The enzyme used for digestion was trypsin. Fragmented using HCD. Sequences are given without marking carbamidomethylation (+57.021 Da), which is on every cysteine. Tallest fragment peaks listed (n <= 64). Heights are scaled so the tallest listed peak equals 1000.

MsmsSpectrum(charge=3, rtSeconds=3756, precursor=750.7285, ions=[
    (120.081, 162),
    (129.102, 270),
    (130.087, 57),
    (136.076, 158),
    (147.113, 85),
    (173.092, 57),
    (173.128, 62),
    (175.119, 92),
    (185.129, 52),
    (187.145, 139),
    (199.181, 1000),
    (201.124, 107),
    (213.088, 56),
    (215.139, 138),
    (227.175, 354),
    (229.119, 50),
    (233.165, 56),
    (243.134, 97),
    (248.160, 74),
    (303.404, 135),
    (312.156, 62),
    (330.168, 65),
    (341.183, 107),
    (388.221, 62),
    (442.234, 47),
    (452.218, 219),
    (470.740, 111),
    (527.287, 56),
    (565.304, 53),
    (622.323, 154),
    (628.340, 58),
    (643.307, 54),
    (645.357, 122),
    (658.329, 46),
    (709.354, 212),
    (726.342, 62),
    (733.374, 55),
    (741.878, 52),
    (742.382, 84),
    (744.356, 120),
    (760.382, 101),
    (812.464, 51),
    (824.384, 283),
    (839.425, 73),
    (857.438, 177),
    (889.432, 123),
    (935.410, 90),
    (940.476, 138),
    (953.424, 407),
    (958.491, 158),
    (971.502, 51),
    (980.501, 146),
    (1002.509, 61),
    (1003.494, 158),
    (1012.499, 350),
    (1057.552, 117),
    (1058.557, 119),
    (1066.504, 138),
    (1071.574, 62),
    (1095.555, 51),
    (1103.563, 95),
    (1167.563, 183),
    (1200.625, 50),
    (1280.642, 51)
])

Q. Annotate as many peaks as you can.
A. 147.11 is y1 +K, 248.16 is y2 +T, 452.22 is y4 +GM[Oxidation], 565.30 is y5 +I, 622.32 is y6 +G, 709.35 is y7 +S, 824.38 is y8 +D, 953.42 is y9 +E, 1066.50 is y10 +I, 1167.56 is y11 +T, 1280.64 is y12 +L, 1012.50 is y19 2+, 227.18 is b2 +II, 129.10 is y1-H2O, 130.09 is y1-NH3, 388.22 is y4-CH4SO, 645.36 is y7-CH4SO, 760.38 is y8-CH4SO, 889.43 is y9-CH4SO, 935.41 is y9-H2O, 1002.51 is y10-CH4SO, 1103.56 is y11-CH4SO, 980.50 is y19-CH4SO 2+, 1003.49 is y19-H2O 2+, 199.18 is a2, 187.15 is internal TL-CO, 213.09 is internal PD, 215.14 is internal TL, 243.13 is internal IE, 341.18 is internal PDK, 442.23 is internal PDKT, 643.31 is internal PDKTNS

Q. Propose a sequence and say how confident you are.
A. IIPDKTNSTLTIEDSGIGM[Oxidation]TK (90%)

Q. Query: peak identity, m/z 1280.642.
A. m/z 1280.642 represents y12, namely the last 12 residues (LTIEDSGIGMTK), charge 1+.